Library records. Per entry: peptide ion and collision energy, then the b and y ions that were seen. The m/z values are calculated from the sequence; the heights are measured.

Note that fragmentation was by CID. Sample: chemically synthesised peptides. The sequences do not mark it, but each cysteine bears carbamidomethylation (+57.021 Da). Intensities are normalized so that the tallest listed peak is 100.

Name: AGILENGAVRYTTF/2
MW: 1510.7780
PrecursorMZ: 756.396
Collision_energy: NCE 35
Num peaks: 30
242.15 4 b3
267.13 21 y2
355.23 5 b4
368.18 5 y3
484.28 10 b5
491.28 7 b10^2
514.76 2 y9^2
531.24 19 y4
572.81 14 b11^2
579.28 2 y10^2
598.32 7 b6
623.33 26 b12^2
635.82 20 y11^2
655.34 29 b7
673.86 35 b13^2
687.35 100 y5
692.37 6 y12^2
720.88 2 y13^2
726.38 9 b8
786.41 32 y6
825.45 42 b9
857.45 11 y7
914.47 27 y8
981.55 66 b10
1028.52 39 y9
1144.61 33 b11
1157.56 25 y10
1245.66 67 b12
1270.64 6 y11
1346.71 2 b13

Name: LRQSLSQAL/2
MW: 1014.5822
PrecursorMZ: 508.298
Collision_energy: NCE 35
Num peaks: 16
203.14 6 y2
270.19 6 b2
331.20 2 y3
343.20 7 b6^2
398.25 6 b3
407.23 5 b7^2
418.23 8 y4
442.75 100 b8^2
451.76 5 y8^2
485.28 9 b4
531.31 1 y5
598.37 19 b5
685.40 4 b6
746.40 7 y7
813.46 12 b7
884.49 5 b8

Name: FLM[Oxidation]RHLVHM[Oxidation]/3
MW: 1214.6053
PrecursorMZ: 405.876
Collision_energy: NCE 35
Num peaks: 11
166.05 36 y1
261.16 14 b2
303.11 14 y2
351.18 43 b5^2
457.26 7 b7^2
478.23 71 y7^2
515.26 14 y4
525.79 86 b8^2
534.78 100 y8^2
564.30 7 b4
913.51 14 b7

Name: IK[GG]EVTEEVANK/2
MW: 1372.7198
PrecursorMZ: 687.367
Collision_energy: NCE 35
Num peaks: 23
261.16 8 y2
332.19 14 y3
343.20 1 b5^2
356.23 16 b2
395.70 1 y7^2
431.26 14 y4
472.24 3 b7^2
485.27 19 b3
521.77 1 b8^2
557.29 2 b9^2
560.30 11 y5
584.34 17 b4
614.31 2 b10^2
630.83 60 y10^2
790.39 37 y7
814.43 8 b6
889.46 38 y8
943.47 14 b7
1018.51 100 y9
1042.54 19 b8
1113.58 15 b9
1227.62 8 b10
1260.64 1 y10

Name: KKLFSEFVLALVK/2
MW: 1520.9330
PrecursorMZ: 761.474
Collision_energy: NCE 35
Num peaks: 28
246.18 3 y2
257.20 5 b2
359.27 5 y3
370.28 5 b3
430.30 6 y4
490.28 1 b8^2
517.35 8 b4
543.39 7 y5
546.83 4 b9^2
582.34 15 b10^2
604.38 4 b5
638.89 20 b11^2
642.45 4 y6
688.42 25 b12^2
697.43 100 y12^2
733.42 9 b6
789.52 12 y7
880.49 5 b7
918.57 10 y8
979.56 9 b8
1005.60 33 y9
1092.65 9 b9
1152.67 43 y10
1163.68 12 b10
1265.75 57 y11
1276.77 18 b11
1375.83 13 b12
1393.85 7 y12

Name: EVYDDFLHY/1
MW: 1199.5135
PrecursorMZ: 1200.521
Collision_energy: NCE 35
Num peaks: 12
392.18 1 b3
432.22 7 y3
507.21 2 b4
579.29 13 y4
622.24 2 b5
694.32 17 y5
769.30 10 b6
809.35 9 y6
882.39 19 b7
972.41 15 y7
1019.45 100 b8
1071.48 6 y8

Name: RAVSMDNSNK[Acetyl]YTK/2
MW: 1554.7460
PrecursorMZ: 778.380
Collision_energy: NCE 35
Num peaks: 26
228.15 2 b2
248.16 8 y2
327.21 5 b3
411.22 16 y3
414.25 3 b4
545.29 9 b5
571.76 2 y9^2
573.27 58 b10^2
581.33 11 y4
615.28 1 y10^2
654.80 3 b11^2
660.31 100 b6
695.37 5 y5
705.33 8 b12^2
782.40 1 y6
861.39 9 b8
896.45 76 y7
975.43 24 b9
1011.47 7 y8
1142.51 3 y9
1145.54 51 b10
1229.55 6 y10
1308.60 52 b11
1328.62 2 y11
1399.65 4 y12
1409.65 19 b12

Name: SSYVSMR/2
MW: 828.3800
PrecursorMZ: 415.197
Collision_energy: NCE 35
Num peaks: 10
175.12 34 y1
306.16 7 y2
338.13 31 b3
371.68 3 y6^2
393.19 67 y3
437.20 38 b4
492.26 74 y4
524.24 4 b5
655.32 100 y5
742.36 2 y6

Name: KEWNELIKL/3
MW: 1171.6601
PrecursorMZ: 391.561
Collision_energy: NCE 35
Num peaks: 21
129.58 3 b2^2
132.10 20 y1
187.14 4 y3^2
243.69 35 y4^2
258.14 2 b2
260.20 13 y2
279.64 7 b4^2
308.21 4 y5^2
344.16 36 b5^2
365.23 3 y6^2
373.28 100 y3
400.70 19 b6^2
444.22 2 b3
457.24 8 b7^2
486.36 47 y4
521.29 20 b8^2
522.79 2 y8^2
558.27 11 b4
615.41 11 y5
687.31 26 b5
913.48 1 b7

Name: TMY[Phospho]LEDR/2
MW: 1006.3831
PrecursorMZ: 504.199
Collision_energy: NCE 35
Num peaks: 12
175.12 4 y1
233.10 10 b2
290.15 9 y2
419.19 6 y3
453.67 14 y6^2
476.13 15 b3
532.27 15 y4
589.21 3 b4
718.25 5 b5
775.30 100 y5
833.28 4 b6
906.34 2 y6

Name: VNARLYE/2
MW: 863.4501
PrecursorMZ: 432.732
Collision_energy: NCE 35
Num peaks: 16
148.06 30 y1
214.12 29 b2
277.67 1 b5^2
285.16 7 b3
290.66 1 y4^2
311.12 28 y2
326.18 1 y5^2
359.21 18 b6^2
383.20 6 y6^2
424.21 100 y3
441.26 7 b4
554.34 26 b5
580.31 14 y4
651.35 75 y5
717.40 73 b6
765.39 25 y6

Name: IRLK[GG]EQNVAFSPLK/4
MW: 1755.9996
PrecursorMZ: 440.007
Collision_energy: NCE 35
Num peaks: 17
270.19 1 b2
296.18 8 y5^2
313.21 1 b4^2
331.70 4 y6^2
332.86 4 b7^3
357.25 100 y3
365.88 60 b8^3
389.56 56 b9^3
444.28 3 y4
467.59 3 b11^3
498.78 35 b7^2
548.32 40 b8^2
548.65 25 y13^3
583.84 14 b9^2
591.35 53 y5
657.37 4 b10^2
662.39 37 y6

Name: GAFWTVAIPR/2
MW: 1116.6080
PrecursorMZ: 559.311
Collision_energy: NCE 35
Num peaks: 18
175.12 7 y1
272.17 52 y2
276.13 6 b3
328.71 3 y6^2
385.26 42 y3
421.75 6 y7^2
456.29 32 y4
462.21 17 b4
495.28 30 y8^2
530.80 100 y9^2
555.36 6 y5
656.41 21 y6
662.33 23 b6
733.37 28 b7
842.49 11 y7
846.45 39 b8
943.50 4 b9
989.56 3 y8